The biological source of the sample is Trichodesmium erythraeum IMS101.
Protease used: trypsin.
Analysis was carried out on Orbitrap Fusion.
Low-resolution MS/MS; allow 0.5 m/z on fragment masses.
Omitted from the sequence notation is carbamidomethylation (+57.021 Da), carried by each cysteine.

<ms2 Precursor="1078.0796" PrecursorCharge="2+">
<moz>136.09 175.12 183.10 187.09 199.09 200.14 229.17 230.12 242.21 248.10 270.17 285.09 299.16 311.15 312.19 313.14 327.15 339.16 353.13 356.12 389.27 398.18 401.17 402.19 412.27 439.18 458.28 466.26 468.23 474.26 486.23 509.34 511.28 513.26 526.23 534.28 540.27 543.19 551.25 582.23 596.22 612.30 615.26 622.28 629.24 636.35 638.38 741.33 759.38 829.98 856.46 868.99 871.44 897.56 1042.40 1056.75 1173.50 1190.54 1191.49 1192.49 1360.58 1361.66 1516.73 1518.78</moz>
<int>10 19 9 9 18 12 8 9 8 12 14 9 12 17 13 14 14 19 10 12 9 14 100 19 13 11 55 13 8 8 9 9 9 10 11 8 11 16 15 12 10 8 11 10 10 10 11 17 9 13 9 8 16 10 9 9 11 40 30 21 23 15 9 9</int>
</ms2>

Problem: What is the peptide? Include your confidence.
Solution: VVAQLQGVGIPVSMFIDPER (confidence 99%)

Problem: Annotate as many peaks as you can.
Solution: y1 at 175.12, y3 at 401.17, y5 at 629.24, y10 at 1190.54, y12 at 1360.58, y14 at 1516.73, b2 at 199.09, b3 at 270.17, b4 at 398.18, b5 at 511.28, y5-NH3 at 612.30, y10-NH3 at 1173.50, b6-NH3 at 622.28, a3 at 242.21, y6-NH3 or y14++ at 759.38, y3 13C at 402.19, y10 13C at 1191.49, y12 13C at 1361.66

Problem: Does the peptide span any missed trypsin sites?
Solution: No.

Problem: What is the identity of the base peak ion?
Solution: The peak at m/z 401.17 belongs to y3, i.e. the last 3 residues (PER), charge 1+.

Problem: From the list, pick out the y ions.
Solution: y1, y3, y5, y10, y12 and y14.

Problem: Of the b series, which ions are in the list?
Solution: b2, b3, b4 and b5.